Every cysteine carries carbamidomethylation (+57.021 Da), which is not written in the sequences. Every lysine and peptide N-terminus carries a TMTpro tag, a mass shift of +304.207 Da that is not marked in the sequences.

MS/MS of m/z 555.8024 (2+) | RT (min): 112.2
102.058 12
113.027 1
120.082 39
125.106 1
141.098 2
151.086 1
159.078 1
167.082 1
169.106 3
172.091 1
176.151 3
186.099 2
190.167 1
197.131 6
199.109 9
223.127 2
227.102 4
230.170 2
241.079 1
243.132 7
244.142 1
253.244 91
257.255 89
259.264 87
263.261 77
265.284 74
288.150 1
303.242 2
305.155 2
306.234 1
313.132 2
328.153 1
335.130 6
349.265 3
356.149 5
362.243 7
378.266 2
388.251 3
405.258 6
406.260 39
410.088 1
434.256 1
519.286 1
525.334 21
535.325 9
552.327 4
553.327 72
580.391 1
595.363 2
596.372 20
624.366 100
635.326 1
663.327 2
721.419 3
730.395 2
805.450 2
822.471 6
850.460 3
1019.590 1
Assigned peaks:
  120.082 imm. F
  243.132 y2-H2O
  378.266 a1
  406.260 b1
  525.334 a2
  553.327 b2
  596.372 a3
  624.366 b3
  721.419 b4
  822.471 a5
  850.460 b5
Peptide: TFAPEEI
Estimated confidence: 0.85
Could also be: anything else, 0.15
Elemental formula: C45[13C]7H80N8[15N]2O16; Calculated monoisotopic mass: 1109.5929 Da; Error: -2.4 ppm; Bonds covered: 5 of 6; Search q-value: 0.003; Observed mass: 1109.590 Da; Order taken from the database: E6-I7

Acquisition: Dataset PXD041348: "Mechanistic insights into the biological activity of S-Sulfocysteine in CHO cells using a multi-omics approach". Species: Cricetulus griseus. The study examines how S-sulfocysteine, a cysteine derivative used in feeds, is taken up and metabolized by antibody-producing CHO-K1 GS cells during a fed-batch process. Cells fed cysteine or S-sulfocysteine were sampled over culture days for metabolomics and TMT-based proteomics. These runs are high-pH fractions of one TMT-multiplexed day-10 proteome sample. Conditions of this sample: run type: fraction series; strain: CHO-K1 GS; material: cells; extract: tryptic peptides, high pH reversed-phase fraction; fraction: fraction 1. Proteins were subjected to digestion with trypsin. Spectrometer: timsTOF Pro.